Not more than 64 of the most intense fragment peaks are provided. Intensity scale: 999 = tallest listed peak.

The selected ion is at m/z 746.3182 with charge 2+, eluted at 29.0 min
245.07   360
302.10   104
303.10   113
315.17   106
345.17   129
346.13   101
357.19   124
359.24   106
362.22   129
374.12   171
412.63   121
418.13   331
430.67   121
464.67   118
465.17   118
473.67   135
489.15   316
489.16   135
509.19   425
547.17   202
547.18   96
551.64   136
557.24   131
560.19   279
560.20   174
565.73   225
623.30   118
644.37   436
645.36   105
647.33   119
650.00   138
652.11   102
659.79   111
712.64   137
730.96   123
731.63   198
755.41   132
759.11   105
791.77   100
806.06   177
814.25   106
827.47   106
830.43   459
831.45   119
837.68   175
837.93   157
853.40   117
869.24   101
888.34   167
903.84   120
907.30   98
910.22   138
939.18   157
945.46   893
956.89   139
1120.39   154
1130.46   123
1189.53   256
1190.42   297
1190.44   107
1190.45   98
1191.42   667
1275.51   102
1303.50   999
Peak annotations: y6 644.37, y8 +GE 830.43, y9 +D 945.46, y11 +DE 1189.53, y12(2+) +E 659.79, b2 +[+42.0106]-ME 303.10, b3 +D 418.13, b4 +E 547.17, b9(2+) 560.19, b10 +A 1190.42, b11 +L 1303.50, y7-H2O 755.41, a11 1275.51, EDG internal 302.10, EDE internal 374.12
Candidates:
#1 [+42.0106]-MEDEDGEDRALLG 0.99
PTMs: acetylation on the N-terminus; From protein: Lysosomal dipeptide transporter MFSD1 (Mfsd1, Q9DC37); Taxon: Mus musculus

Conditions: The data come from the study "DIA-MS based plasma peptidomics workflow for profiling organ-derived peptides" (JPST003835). Sample source (organism): Mus musculus. Recorded for this sample: material: kidney; extract: endogenous peptide extract. Note that the peptides were measured with no protease digestion. The peptides were measured on timsTOF HT.